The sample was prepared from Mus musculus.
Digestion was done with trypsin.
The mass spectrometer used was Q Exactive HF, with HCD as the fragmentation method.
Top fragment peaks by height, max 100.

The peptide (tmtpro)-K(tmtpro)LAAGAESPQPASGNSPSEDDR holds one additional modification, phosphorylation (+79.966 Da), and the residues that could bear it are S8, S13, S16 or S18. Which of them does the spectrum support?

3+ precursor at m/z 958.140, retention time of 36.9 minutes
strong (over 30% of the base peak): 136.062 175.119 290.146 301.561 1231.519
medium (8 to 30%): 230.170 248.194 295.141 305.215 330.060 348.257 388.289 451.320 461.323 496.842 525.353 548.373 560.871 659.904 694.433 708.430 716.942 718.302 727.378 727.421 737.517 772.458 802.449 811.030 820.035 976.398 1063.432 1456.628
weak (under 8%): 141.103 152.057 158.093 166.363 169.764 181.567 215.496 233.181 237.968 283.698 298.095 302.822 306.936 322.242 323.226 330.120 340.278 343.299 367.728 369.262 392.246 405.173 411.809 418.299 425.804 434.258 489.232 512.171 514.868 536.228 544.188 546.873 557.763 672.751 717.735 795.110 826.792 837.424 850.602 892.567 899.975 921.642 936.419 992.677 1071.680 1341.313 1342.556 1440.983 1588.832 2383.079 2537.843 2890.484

Answer: S8 ((tmtpro)-K(tmtpro)LAAGAES(ph)PQPASGNSPSEDDR). Localization to S8 is in line with y10 at 1063.432, y12 at 1231.519 and y14 at 1456.628; localization to S13 is not. Fits S8, not S16: y10 at 1063.432, y12 at 1231.519 and y14 at 1456.628. Putting the modification on S8 matches y6 at 718.302, y12 at 1231.519 and y14 at 1456.628; putting it on S18 does not.

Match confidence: very strong, 99%
Fragment annotation: y1 (175.119), y2 (290.146), y3 (405.173), y6 (718.302), y9 (976.398), y10 (1063.432), y12 (1231.519), y14 (1456.628), b1 (737.517), b1^2 (369.262), b2 (850.602), b2^2 (425.804), b3 (921.642), b3^2 (461.323), b4 (992.677), b4^2 (496.842), b5^2 (525.353), b6^2 (560.871), y1-NH3 (158.093), y13-NH3 (1342.556), b8-H3PO4^2 (659.904), b9-H3PO4^2 (708.430), b10-H3PO4^2 (772.458), int PSEDD (544.188), tag ion (305.215)